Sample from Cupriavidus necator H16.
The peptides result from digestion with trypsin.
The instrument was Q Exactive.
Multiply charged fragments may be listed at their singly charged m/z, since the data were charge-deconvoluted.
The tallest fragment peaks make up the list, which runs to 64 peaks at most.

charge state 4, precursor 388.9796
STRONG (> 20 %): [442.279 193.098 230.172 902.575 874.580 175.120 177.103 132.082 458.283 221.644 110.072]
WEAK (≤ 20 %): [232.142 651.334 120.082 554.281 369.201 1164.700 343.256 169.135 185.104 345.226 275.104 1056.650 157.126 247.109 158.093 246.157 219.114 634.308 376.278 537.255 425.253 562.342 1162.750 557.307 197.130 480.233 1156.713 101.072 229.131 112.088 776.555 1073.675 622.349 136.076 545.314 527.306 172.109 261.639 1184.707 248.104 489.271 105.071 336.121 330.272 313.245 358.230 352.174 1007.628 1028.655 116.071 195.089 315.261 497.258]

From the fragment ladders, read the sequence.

The neutral mass of the precursor (m/z 388.9796, 4+) is 1551.889 Da.

y ladder as read from the C-terminus, with water plus a proton (19.018) as the base:
y1 175.120: +156.102 = R
y2 232.142: +57.022 = G
y3 369.201: +137.059 = H
y4 497.258: +128.057 = Q
y5 554.281: +57.023 = G
y6 651.334: +97.053 = P
Last y -> MH+ (whole peptide): 901.56 = an unassigned stretch

b ladder (N-terminus first), start = proton (1.007):
b1 343.256: +342.249 = L/I with the terminal +229.16
b2 458.283: +115.027 = D
b3 545.314: +87.031 = S
b4 902.575: +357.261 = K(+229.16)
b6 1056.650: +154.075 = a gap that may be G + P (this step gives no order)
b7 1184.707: +128.057 = Q
Gap between the last b ion and the whole peptide (MH+, less water): 350.18 = an unassigned stretch

With a calculated mass of 1551.889 Da, [TMT6plex]-LDSK[TMT6plex]PGQHGR is the matched peptide. Caveat: nothing in these steps tells L from I.

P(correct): 99%
Ion assignments:
101.072	imm(Q)
110.072	imm(H)
112.088	imm(R-NH3)
158.093	y1-NH3
175.120	y1
185.104	y3++
230.172	cleaved tag
232.142	y2
315.261	a1
343.256	b1
352.174	y3-NH3
369.201	y3
458.283	b2
480.233	y4-NH3
497.258	y4
527.306	b3-H2O
537.255	y5-NH3
545.314	b3
554.281	y5
634.308	y6-NH3
651.334	y6
874.580	a4
902.575	b4
1028.655	a6
1056.650	b6
1156.713	a7
1184.707	b7